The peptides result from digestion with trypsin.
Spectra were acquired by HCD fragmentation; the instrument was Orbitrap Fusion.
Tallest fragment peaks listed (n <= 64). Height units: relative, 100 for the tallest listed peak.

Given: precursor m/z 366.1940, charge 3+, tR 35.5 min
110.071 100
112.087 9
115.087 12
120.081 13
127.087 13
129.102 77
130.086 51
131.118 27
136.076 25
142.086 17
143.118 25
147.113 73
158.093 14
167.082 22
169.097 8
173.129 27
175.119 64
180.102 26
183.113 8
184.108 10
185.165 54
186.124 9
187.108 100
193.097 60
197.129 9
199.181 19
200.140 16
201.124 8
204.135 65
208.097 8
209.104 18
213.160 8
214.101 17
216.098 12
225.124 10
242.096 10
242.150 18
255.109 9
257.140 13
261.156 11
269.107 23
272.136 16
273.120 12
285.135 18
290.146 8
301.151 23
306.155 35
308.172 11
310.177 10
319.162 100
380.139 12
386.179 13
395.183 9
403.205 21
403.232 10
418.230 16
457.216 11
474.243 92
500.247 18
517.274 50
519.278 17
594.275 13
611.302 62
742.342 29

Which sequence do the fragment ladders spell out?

Precursor m/z 366.1940 at 3+ works out to 1095.560 Da neutral mass.

In the y series, reading runs from the C-terminus and begins at water plus a proton (19.018):
y1 175.119: +156.101 = R
y3 403.205: +228.086 = a gap consistent with M + P, or N + N
y4 474.243: +71.038 = A
y5 611.302: +137.059 = H
y6 742.342: +131.040 = M
MH+ exceeds the last y ion by 354.23, corresponding to residues left unassigned

The steps fix [354.23]MHA[228.086]R, where a mass stands for residues that they leave open.

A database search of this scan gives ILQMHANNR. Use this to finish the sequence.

Gap 354.23 -> ILQ (354.227)
Gap 228.086 -> NN (228.086)
Peptide mass: 1095.561 Da (calculated).

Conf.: confident, 98%
Interpreted peaks: 175.119 is y1 | 403.205 is y3 | 474.243 is y4 | 611.302 is y5 | 306.155 is y5^2 | 742.342 is y6 | 158.093 is y1-17 | 272.136 is y2-17 | 386.179 is y3-17 | 457.216 is y4-17 | 594.275 is y5-17 | 199.181 is a2 | 110.071 is imm(H) | 112.087 is imm(R-17)